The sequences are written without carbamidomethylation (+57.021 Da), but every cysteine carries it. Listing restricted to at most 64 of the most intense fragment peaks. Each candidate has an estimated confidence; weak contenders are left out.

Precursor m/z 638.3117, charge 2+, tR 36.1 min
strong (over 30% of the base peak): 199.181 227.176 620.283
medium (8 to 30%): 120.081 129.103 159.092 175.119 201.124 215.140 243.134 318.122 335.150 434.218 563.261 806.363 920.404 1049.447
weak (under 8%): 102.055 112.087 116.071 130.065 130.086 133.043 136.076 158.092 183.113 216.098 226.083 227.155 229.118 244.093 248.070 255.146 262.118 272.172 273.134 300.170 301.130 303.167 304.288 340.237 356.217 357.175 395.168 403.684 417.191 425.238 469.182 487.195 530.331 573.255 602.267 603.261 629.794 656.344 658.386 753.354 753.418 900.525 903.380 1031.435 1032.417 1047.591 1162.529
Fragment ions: 175.12 -> y1 +R; 335.15 -> y2 +C; 434.22 -> y3 +V; 563.26 -> y4 +E; 620.28 -> y5 +G; 806.36 -> y6 +W; 403.68 -> y6^2+; 920.40 -> y7 +N; 1049.45 -> y8 +E; 1162.53 -> y9 +L; 227.18 -> b2 +IL; 356.22 -> b3 +E; 656.34 -> b5 +NW; 158.09 -> y1-NH3; 318.12 -> y2-NH3; 417.19 -> y3-NH3; 602.27 -> y5-H2O; 603.26 -> y5-NH3; 395.17 -> y6-NH3^2+; 903.38 -> y7-NH3; 1031.44 -> y8-H2O; 1032.42 -> y8-NH3; 573.26 -> y9-NH3^2+; 199.18 -> a2; 629.79 -> precursor-NH3^2+; 201.12 -> EV-CO internal; 215.14 -> LE-CO internal; 216.10 -> EN-CO internal; 226.08 -> EN-H2O internal; 229.12 -> EV internal; 243.13 -> LE internal; 244.09 -> EN internal; 273.13 -> NW-CO internal; 301.13 -> NW internal; 357.18 -> LEN internal; 487.20 -> ENWG internal; 102.06 -> imm E; 112.09 -> imm R-NH3; 133.04 -> imm C(cam); 159.09 -> imm W
Hits:
1) ILENWGEVCR	secure, 99%
Modifications: only the fixed ones
Chemical formula: C55H86N16O17S
Calculated mass: 1274.6078 Da
Intensity explained: 84%
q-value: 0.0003
Observed mass: 1274.609 Da
Residues whose order the peaks leave open: none

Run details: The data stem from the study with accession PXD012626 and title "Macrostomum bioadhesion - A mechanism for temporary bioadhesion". Sample from Macrostomum lignano. Recorded for this sample: strain: DV1. The digestion used trypsin. Instrument = Q Exactive; fragmentation = HCD.